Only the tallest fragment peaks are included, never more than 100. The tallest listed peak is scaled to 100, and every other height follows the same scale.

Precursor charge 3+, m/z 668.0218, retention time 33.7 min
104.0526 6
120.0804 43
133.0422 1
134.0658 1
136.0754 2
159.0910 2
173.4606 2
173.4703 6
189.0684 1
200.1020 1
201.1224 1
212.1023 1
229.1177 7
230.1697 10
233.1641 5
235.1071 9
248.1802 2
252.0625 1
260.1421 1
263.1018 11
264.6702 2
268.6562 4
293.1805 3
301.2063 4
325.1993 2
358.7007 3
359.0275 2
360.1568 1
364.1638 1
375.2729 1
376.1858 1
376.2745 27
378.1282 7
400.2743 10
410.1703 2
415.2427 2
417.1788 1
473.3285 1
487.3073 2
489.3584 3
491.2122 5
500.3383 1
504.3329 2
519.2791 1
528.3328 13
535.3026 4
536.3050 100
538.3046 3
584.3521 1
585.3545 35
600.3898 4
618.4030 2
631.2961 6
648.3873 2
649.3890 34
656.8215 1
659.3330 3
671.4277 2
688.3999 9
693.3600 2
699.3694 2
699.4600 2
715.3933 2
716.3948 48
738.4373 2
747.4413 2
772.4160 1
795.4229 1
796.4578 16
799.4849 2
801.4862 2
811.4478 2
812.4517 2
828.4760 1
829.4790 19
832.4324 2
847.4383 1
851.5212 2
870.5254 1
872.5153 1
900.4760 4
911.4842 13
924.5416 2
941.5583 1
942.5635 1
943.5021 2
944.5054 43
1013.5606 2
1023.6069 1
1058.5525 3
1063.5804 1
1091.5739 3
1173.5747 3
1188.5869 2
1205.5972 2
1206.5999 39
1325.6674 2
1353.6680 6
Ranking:
1. [TMT6plex]-AVQGMLDFDFIC[Carbamidomethyl]K[TMT6plex] (secure, 99%)
PTMs: a TMT 6/10/11-plex tag on the N-terminus, carbamidomethylation on C12 and a TMT 6/10/11-plex tag on K13
Formula: C85[13C]8H146N18[15N]2O24S2
Monoisotopic mass: 2001.0469 Da
Mass error: -1.7 ppm
Matched intensity: 83%
Bond coverage: 12 of 12
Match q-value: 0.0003
Source protein: ATP citrate synthase (CTHT_0015950, G0S246)
Observed mass: 2001.044 Da
Identified fragments: 104.0526 = imm. M, 120.0804 = imm. F, 133.0422 = imm. C(cam), 189.0684 = int(GM), 201.1224 = int(LD-CO), 229.1177 = int(LD), 230.1697 = whole tag, 235.1071 = int(DF-CO), 260.1421 = y_2-NH3^2+, 263.1018 = int(DF), 268.6562 = y_2^2+, 301.2063 = b_1, 325.1993 = y_3^2+, 360.1568 = int(MLD), 376.1858 = int(LDF), 376.2745 = y_1, 378.1282 = int(DFD), 400.2743 = b_2, 410.1703 = int(FDF), 417.1788 = int(GMLD), 491.2122 = int(LDFD), 500.3383 = a_3, 519.2791 = y_2-NH3, 528.3328 = b_3, 536.3050 = y_2, 585.3545 = b_4, 649.3890 = y_3, 688.3999 = a_5, 699.3694 = b_5-NH3, 716.3948 = b_5, 796.4578 = y_4, 801.4862 = a_6, 812.4517 = b_6-NH3, 829.4790 = b_6, 911.4842 = y_5, 944.5054 = b_7, 1058.5525 = y_6, 1063.5804 = a_8, 1091.5739 = b_8, 1173.5747 = y_7, 1188.5869 = b_9-H2O, 1206.5999 = b_9, 1325.6674 = a_10, 1353.6680 = b_10

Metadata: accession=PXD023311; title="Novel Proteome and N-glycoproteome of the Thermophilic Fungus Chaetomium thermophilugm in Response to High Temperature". This one is from Thermochaetoides thermophila. The sample: strain: CGMCC 3.17990; material: mycelium; medium: CCM medium; time: 3 days growth; temperature: 30, 50 and 55 °C mixed in one TMT set; fraction: 13. Enzyme used for proteolysis: trypsin. Fragmentation: HCD; instrument: Q Exactive Plus.